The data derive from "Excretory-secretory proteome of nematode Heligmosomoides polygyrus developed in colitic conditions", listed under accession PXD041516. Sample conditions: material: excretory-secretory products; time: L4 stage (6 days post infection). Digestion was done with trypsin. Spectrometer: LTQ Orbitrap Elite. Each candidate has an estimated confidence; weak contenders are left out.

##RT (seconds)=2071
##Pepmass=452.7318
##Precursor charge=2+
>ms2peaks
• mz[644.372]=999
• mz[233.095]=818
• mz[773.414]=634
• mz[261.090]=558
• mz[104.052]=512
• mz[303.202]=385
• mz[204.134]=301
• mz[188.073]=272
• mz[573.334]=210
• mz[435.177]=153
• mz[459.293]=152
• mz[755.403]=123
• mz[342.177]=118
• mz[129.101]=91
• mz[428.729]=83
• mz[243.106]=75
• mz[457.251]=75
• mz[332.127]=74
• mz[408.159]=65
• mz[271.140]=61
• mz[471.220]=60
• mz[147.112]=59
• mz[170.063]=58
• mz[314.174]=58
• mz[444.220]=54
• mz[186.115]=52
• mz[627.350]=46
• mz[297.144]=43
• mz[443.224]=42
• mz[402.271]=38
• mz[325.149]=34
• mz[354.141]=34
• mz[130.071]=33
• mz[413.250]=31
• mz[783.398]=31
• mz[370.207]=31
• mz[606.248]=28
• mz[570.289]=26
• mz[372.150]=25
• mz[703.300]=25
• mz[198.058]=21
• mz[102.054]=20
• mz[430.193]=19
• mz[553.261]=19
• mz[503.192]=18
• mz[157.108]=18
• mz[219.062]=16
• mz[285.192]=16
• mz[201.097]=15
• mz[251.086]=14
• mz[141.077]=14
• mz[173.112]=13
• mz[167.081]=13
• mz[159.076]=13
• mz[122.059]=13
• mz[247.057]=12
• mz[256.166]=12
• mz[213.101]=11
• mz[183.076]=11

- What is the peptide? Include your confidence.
  MEANGVVGK
Confidence in the match: 99%
Other contenders: n/a

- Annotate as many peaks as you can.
  102.054 [immonium E]; 104.052 [immonium M]; 129.101 [y1-18]; 147.112 [y1]; 204.134 [y2]; 233.095 [a2]; 256.166 [internal GVV]; 261.090 [b2]; 271.140 [internal NGV]; 285.192 [y3-18]; 303.202 [y3]; 314.174 [y7-17^2]; 332.127 [b3]; 342.177 [internal ANGV]; 370.207 [internal NGVV]; 372.150 [internal EANG]; 402.271 [y4]; 444.220 [precursor-17^2]; 459.293 [y5]; 503.192 [b5]; 573.334 [y6]; 627.350 [y7-17]; 644.372 [y7]; 755.403 [y8-18]; 773.414 [y8]

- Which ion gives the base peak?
  The peak at m/z 644.372 belongs to y7, i.e. the last 7 residues (ANGVVGK), charge 1+.

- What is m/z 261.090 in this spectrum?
  m/z 261.090, ion b2, the first 2 residues (ME), charge 1+.